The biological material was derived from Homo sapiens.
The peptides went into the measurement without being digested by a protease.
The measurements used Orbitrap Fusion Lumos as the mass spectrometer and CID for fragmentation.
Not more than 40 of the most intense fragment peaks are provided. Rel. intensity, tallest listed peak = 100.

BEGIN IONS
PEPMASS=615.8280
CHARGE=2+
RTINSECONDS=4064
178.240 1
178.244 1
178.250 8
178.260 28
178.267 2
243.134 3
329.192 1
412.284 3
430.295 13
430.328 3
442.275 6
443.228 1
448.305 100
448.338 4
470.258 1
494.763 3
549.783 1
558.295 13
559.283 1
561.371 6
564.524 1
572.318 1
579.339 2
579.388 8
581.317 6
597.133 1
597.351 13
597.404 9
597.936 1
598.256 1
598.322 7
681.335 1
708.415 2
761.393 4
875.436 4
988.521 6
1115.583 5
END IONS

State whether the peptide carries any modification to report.
Nope.

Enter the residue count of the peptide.
The peptide is 11 residues long.

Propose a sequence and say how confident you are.
LEINFGDLGRP
How sure: very strong, 99%

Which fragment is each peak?
243.134	b2
329.192	y3
442.275	y4
470.258	b4
494.763	y9^2
549.783	b10-17^2
558.295	b10^2
559.283	y10^2
761.393	y7
875.436	y8
988.521	y9
1115.583	b10